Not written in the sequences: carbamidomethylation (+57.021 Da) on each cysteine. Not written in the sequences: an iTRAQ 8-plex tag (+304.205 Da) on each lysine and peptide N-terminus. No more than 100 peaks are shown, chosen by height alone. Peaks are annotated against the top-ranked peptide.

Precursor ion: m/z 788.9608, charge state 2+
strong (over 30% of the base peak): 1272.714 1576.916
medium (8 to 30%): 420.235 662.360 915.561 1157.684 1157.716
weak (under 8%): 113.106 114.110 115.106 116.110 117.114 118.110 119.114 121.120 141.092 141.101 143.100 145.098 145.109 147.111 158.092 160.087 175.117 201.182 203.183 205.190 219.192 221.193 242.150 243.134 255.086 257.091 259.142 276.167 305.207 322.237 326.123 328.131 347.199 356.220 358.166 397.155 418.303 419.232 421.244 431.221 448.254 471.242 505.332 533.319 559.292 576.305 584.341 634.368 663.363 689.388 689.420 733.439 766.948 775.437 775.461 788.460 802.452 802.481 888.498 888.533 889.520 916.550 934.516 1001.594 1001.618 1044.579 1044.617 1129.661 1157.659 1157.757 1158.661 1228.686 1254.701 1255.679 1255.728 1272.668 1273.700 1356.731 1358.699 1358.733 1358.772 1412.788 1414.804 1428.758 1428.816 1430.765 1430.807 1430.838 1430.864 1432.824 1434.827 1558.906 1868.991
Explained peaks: y1 +R 175.117, y2 +T 276.167, y3 +A 347.199, y4 +T 448.254, y5 +Q 576.305, y6 +I 689.388, y7 +L 802.481, y8 +L 915.561, y9 +E 1044.617, y10 +L 1157.684, b1 +D 420.235, b2 +L 533.319, b3 +E 662.360, b4 +L 775.461, b5 +L 888.533, b6 +I 1001.618, b7 +Q 1129.661, y1-17 158.092, y2-17 259.142, y4-17 431.221, y5-17 559.292, a2 505.332, a3 634.368, p 1576.916, tag reporter 113.106, tag reporter 114.110, tag reporter 115.106, tag reporter 116.110, tag reporter 117.114, tag reporter 118.110, tag reporter 119.114, tag reporter 121.120, b3 13C 663.363
Top candidate: DLELLIQTATR (confidence 0.99)
Precursor error: -4.3 ppm | Matched intensity: 58% | Bond coverage: 10 of 10 | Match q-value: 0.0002 | Protein: Nucleobindin-1 (Nucb1, Q02819) | Position in protein: 152-162 | Protein's organism: Mus musculus | Residues whose order the peaks leave open: none

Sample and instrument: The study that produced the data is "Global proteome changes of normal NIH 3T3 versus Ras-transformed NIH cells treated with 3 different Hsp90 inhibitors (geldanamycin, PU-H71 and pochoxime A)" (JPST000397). Sample organism: Mus musculus. The sample: material: cultured fibroblast cells; time: 24 h treatment; medium: DMEM with 10% fetal bovine serum; mixed in run: normal NIH-3T3 and Ras-transformed NIH-3T3 cells treated with vehicle (DMSO), geldanamycin, PU-H71 or pochoxime A. Digest: trypsin. Measurements were performed with TripleTOF 5600 as the instrument.